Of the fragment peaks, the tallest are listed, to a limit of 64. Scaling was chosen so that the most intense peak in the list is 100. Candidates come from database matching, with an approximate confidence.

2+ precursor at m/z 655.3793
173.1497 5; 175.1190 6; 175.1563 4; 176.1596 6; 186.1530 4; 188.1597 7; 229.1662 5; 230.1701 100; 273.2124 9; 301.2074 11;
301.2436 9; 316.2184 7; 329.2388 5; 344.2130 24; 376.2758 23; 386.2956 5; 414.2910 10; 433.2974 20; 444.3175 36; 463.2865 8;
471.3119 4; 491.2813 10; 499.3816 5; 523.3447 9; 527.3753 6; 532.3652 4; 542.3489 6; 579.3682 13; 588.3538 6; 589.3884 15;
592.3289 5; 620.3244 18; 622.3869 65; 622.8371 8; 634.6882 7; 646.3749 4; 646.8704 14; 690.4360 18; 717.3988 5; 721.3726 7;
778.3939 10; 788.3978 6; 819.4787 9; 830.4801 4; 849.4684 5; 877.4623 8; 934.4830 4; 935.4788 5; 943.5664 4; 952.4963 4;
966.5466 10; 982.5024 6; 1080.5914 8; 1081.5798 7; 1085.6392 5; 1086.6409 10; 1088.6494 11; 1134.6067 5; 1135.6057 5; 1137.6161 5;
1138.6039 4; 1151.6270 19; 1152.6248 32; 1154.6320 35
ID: [+229.1629]-NFETGVGK[+229.1629] (almost certain)
Formula: C53[13C]8H98N12[15N]2O17
Bond coverage: 7 of 7
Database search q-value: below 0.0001
Protein match: Carnitine O-palmitoyltransferase 2, mitochondrial (Cpt2, P18886)
Position in protein: 86-93
Neutral mass: 1308.744 Da
Fragment matches: intact tag at 230.1701 | a1+ at 316.2184 | b1+ at 344.2130 | y1+ at 376.2758 | y2+ at 433.2974 | a2+ at 463.2865 | b2+ at 491.2813 | y3+ at 532.3652 | y4+ at 589.3884 | a3+ at 592.3289 | b3+ at 620.3244 | precursor-H2O++ at 646.3749 | precursor-NH3++ at 646.8704 | y5+ at 690.4360 | b4+ at 721.3726 | b5+ at 778.3939 | y6+ at 819.4787 | a6+ at 849.4684 | b6+ at 877.4623 | b7+ at 934.4830 | y7+ at 966.5466

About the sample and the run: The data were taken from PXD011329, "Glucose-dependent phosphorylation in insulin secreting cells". The specimen is from Rattus norvegicus. Experimental condition: strain: INS-1E; material: cell lysate; medium: Krebs-Ringer bicarbonate HEPES buffer; multiplexed conditions: high glucose 16.7 mM and low glucose 2.5 mM at 5, 30 and 60 min. Protein digestion was performed with trypsin. Spectrometer: LTQ Orbitrap Elite.